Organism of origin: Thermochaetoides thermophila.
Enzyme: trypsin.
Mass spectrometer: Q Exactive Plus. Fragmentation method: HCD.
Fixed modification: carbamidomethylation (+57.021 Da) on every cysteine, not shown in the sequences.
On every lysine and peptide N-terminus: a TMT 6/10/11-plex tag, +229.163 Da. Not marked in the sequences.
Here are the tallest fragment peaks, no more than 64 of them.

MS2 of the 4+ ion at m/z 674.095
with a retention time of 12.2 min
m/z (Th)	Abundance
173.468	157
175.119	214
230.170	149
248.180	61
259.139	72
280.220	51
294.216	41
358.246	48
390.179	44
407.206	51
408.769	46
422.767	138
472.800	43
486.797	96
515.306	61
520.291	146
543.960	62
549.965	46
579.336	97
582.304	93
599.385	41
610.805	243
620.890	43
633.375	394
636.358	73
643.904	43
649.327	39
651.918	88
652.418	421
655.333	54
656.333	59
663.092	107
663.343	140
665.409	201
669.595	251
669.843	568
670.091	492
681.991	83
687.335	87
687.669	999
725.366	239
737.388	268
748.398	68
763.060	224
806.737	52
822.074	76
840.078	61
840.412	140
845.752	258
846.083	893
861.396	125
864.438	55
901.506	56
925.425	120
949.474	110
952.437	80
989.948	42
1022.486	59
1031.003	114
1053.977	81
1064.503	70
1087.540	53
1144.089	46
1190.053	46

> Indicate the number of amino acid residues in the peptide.
19 residues.

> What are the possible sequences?
KQEQGQNSDRDSNDILMTR
Confidence in the match: firm

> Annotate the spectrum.
175.12 [y1]; 230.17 [cleaved tag]; 259.14 [y2-NH3]; 294.22 [b1(2+)]; 358.25 [b2(2+)]; 390.18 [y3-NH3]; 407.21 [y3]; 422.77 [b3(2+)]; 486.80 [b4(2+)]; 515.31 [b5(2+)]; 520.29 [y4]; 543.96 [b10(3+)]; 579.34 [b6(2+)]; 582.30 [b11(3+)]; 610.81 [y10(2+)]; 633.38 [y5]; 636.36 [b7(2+)]; 649.33 [b13(3+)]; 669.60 [prec-H2O(4+)]; 669.84 [prec-NH3(4+)]; 670.09 [prec-NH3(4+)+i]; 687.67 [b14(3+)]; 725.37 [b15(3+)]; 737.39 [b9(2+)]; 748.40 [y6]; 763.06 [b16(3+)]; 806.74 [b17(3+)]; 861.40 [y15(2+)]; 864.44 [b11-NH3(2+)]; 925.43 [y16(2+)]; 949.47 [y8]; 989.95 [y17(2+)]; 1022.49 [b14-NH3(2+)]; 1031.00 [b14(2+)]; 1053.98 [y18(2+)]; 1064.50 [y9]; 1087.54 [b15(2+)]; 1144.09 [b16(2+)]

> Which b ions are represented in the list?
b1, b2, b3, b4, b5, b6, b7, b9, b10, b11, b13, b14, b15, b16 and b17.